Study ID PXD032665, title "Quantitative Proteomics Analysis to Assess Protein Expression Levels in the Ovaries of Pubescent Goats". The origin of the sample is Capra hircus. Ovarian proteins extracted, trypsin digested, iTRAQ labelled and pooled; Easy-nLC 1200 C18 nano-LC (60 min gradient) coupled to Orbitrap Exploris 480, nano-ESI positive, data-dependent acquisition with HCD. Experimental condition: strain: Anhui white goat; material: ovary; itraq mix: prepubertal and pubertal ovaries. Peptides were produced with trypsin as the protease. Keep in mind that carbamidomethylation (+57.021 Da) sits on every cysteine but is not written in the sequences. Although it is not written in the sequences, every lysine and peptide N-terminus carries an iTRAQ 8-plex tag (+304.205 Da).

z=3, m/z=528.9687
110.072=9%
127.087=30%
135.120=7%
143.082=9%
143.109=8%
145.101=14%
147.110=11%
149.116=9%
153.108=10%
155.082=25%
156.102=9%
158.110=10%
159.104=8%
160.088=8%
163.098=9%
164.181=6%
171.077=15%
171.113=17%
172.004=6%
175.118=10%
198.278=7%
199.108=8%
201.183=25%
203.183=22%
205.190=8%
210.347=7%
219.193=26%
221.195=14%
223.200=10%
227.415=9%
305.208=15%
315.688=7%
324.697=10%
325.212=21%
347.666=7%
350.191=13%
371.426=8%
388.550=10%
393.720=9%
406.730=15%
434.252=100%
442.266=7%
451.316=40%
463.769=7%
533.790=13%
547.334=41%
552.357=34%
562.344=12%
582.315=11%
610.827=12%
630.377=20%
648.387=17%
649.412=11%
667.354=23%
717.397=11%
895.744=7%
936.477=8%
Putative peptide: ELTSSGGPTK (prob. 98%)
Elemental formula: C54[13C]14H117N17[15N]2O23
Calculated monoisotopic mass: 1583.8980 Da
Precursor error: -8.7 ppm
Protein match: Nucleoporin SEH1 (SEH1L, A0A8C2PCS1)
Position in protein: 256-265
Taxon: Capra hircus
Measured neutral mass: 1583.884 Da
Peak annotations: 305.208 cleaved tag, 325.212 y3^2+, 434.252 b1, 451.316 y1, 547.334 b2, 552.357 y2, 630.377 b3-H2O, 648.387 b3, 649.412 y3, 717.397 b4-H2O, 936.477 b7